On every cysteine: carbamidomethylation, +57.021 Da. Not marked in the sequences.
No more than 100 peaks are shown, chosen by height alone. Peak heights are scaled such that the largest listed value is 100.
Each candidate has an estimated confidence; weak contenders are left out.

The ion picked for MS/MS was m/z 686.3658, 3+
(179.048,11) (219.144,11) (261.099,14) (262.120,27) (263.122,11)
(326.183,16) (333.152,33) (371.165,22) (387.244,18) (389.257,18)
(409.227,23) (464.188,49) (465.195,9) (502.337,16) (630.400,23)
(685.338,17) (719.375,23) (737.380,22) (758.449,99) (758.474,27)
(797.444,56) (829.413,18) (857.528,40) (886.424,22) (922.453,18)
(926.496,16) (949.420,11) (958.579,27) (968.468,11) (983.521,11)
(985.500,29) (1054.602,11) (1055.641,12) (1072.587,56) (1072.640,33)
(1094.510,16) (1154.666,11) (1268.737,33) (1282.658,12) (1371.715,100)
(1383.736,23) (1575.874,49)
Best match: FNAMPIDPVNTVQQTLLR
Reliability: 99%
Alternatives: none close
Formula: C91H149N25O27S | Calculated mass: 2056.0775 Da | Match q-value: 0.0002 | Protein: Transient receptor potential cation channel subfamily M member 2 (D915_001139, A0A4E0RJQ9) | Position in protein: 1087-1104 | Taxon: Fasciola hepatica | Observed mass: 2056.076 Da | Order taken from the database: F1-N2, P5-I6, T15-R18
Fragment ions:
262.120,b2
263.122,b2 iso1
333.152,b3
464.188,b4
465.195,b4 iso1
502.337,y4
630.400,y5
758.449,y6
797.444,y14^2
857.528,y7
886.424,b8
958.579,y8
968.468,b9-17
985.500,b9
1054.602,y9-18
1154.666,y10-17
1268.737,y11
1383.736,y12
1575.874,y14-18

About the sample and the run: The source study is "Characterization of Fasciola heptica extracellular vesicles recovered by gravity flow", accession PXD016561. Sample: Fasciola hepatica. Sample conditions: material: extracellular vesicles from excretory-secretory products; time: adult stage, 5 h culture; extract: gravity flow dialysis isolation. For digestion, trypsin was used.